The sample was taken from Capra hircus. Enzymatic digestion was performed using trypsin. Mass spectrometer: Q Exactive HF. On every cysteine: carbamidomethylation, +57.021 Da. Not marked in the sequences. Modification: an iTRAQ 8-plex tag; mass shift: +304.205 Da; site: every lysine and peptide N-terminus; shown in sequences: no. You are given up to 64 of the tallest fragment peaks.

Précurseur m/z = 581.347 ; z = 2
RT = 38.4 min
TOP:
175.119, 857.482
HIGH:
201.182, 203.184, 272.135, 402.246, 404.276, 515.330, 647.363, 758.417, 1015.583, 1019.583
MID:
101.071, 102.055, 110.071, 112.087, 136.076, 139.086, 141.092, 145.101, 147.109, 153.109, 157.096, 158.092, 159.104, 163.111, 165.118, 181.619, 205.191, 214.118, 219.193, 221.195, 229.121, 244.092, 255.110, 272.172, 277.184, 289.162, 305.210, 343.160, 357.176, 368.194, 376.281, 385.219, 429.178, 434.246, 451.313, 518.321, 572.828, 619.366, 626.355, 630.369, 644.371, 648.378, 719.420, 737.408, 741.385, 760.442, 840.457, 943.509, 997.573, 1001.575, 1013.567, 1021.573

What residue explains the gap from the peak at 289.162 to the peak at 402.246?
The observed gap, 113.084, agrees with the residue mass of leucine or isoleucine (L/I), 113.084.

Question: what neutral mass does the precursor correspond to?
It comes to 1160.679 Da, via (m/z − 1.00728) × 2.

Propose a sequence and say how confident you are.
VNEILNR [confident, 99%]

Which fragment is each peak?
- 175.12: y1
- 647.36: b3
- 758.42: y6
- 404.28: b1
- 515.33: y4
- 272.14: y2-NH3
- 402.25: y3
- 158.09: y1-NH3
- 305.21: whole tag
- 112.09: imm(R-NH3)
- 518.32: b2
- 741.39: y6-NH3
- 760.44: b4
- 357.18: internal NEI
- 385.22: y3-NH3
- 644.37: y5
- 289.16: y2
- 619.37: a3
- 102.06: imm(E)
- 376.28: a1
- 572.83: p-NH3(2+)
- 626.36: y5-H2O

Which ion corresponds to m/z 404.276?
That peak, m/z 404.276, is b1: the first residue (V), charge 1+.